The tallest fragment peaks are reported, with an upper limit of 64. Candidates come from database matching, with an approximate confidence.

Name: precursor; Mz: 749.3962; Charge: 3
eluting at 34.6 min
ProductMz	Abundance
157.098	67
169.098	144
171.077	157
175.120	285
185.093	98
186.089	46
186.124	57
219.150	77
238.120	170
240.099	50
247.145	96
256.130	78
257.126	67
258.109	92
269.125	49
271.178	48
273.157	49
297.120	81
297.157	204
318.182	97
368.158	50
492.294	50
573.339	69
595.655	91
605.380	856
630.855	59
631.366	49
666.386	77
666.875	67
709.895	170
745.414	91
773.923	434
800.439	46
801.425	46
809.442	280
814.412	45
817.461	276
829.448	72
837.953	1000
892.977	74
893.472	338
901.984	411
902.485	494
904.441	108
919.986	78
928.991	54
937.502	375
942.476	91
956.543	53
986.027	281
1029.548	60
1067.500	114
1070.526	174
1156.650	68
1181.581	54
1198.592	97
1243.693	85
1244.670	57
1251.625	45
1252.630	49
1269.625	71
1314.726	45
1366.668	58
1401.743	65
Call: TSSPAQGAGASASSLRPDLGFLR [near certain]
Intensity explained: 79%
Protein match: Plasmolipin (PLLP, A0A286XTD5)
Taxon: Cavia porcellus
Residues the ladder does not order: T1-S2, S11-A12, S13-R16, P17-D18, G20-L22
Labelled peaks: 157.098 internal SP-28; 169.098 internal PA; 171.077 b2-18; 175.120 y1; 185.093 internal SP; 186.089 internal QG; 238.120 internal SPA-18; 256.130 internal SPA; 257.126 internal AQG; 258.109 b3-18; 271.178 y2-17; 297.157 internal PAQ; 318.182 internal LGF; 492.294 y4; 605.380 y5; 630.855 y11^2+; 709.895 y13^2+; 745.414 y14^2+; 773.923 y15^2+; 800.439 y7-17; 809.442 y16^2+; 817.461 y7; 829.448 y17-17^2+; 837.953 y17^2+; 892.977 y18-18^2+; 893.472 y18-17^2+; 901.984 y18^2+; 902.485 y18^2+ iso1; 928.991 y19-17^2+; 937.502 y19^2+; 956.543 y8-17; 986.027 y20^2+; 1029.548 y21^2+; 1156.650 y10-17; 1243.693 y11-17; 1314.726 y12-17; 1401.743 y13-17

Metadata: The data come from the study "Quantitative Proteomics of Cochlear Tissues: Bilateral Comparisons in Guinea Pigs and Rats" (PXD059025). The study covers Rattus norvegicus and Cavia porcellus. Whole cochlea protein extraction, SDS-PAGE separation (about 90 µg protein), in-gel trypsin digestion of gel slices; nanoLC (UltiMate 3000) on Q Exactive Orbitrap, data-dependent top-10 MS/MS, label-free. Sample conditions: run type: fraction series; material: cochlea (whole tissue); health: healthy; extract: SDS-PAGE in-gel trypsin digest; fraction: gel slice 2. Peptides were produced with trypsin as the protease. Mass spectrometer: Q Exactive. Fragmentation method: HCD.